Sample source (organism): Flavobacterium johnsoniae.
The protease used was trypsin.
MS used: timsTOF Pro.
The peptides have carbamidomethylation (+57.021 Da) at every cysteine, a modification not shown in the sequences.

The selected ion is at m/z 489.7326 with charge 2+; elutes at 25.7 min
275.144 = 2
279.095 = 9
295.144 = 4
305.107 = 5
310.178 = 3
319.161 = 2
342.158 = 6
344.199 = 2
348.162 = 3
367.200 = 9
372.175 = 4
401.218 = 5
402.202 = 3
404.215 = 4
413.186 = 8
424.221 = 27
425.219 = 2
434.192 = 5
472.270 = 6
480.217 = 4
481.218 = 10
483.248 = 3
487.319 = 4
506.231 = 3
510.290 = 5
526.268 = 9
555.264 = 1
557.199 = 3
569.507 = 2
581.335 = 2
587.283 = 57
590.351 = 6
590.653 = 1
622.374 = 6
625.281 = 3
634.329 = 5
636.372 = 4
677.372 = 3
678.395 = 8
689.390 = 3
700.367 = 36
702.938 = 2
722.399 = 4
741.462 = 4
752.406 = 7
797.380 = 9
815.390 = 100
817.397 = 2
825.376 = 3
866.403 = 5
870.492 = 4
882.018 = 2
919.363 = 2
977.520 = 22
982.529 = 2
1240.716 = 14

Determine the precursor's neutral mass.
The calculation (m/z − 1.00728) × 2 returns 977.451 Da.

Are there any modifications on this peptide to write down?
The answer is no.

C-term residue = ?
Lysine [K].

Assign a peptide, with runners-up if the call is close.
1. YDLYGGYK (almost certain, 99%)

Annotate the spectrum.
279.095: b2
310.178: y2
367.200: y3
424.221: y4
481.218: precursor-NH3^2
587.283: y5
700.367: y6
797.380: y7-H2O
815.390: y7

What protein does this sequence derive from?
Uncharacterized protein (BKM63_18525, A0A1J7CH43), residues 83 to 90 (shared; other genes: 1).